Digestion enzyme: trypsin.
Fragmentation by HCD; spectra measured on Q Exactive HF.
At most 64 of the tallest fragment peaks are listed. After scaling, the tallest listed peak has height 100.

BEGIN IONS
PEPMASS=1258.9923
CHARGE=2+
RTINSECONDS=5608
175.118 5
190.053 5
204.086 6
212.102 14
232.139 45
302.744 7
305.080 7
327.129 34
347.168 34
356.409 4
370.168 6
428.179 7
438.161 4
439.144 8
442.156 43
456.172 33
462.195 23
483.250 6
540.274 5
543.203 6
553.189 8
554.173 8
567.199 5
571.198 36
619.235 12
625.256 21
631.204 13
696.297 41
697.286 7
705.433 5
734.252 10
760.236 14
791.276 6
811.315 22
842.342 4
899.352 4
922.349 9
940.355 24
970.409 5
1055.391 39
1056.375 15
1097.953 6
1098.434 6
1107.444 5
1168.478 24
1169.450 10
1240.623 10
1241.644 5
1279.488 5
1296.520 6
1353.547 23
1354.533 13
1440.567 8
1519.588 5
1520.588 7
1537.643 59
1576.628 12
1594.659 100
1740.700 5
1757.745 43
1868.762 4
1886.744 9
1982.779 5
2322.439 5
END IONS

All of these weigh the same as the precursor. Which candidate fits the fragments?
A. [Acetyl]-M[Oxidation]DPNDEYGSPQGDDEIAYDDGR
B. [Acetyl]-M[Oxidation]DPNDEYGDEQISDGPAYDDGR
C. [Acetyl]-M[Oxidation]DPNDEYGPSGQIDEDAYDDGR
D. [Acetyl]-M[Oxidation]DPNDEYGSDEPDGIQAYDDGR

Answer: C

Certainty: 0.99
Marked peaks: [(175.118, "y1"), (190.053, "b1"), (212.102, "int(PN)"), (232.139, "y2"), (305.080, "b2"), (327.129, "int(DPN)"), (347.168, "y3"), (442.156, "int(DPND)"), (456.172, "int(PNDE)"), (462.195, "y4"), (619.235, "int(PNDEY)"), (625.256, "y5"), (631.204, "b5"), (696.297, "y6"), (760.236, "b6"), (811.315, "y7"), (922.349, "y8-H2O"), (940.355, "y8"), (1055.391, "y9"), (1097.953, "y20-H2O^2"), (1098.434, "y20-NH3^2"), (1168.478, "y10"), (1279.488, "y11-NH3"), (1296.520, "y11"), (1353.547, "y12"), (1440.567, "y13"), (1520.588, "y14-NH3"), (1537.643, "y14"), (1576.628, "y15-H2O"), (1594.659, "y15"), (1740.700, "y16-NH3"), (1757.745, "y16"), (1868.762, "y17-H2O"), (1886.744, "y17")]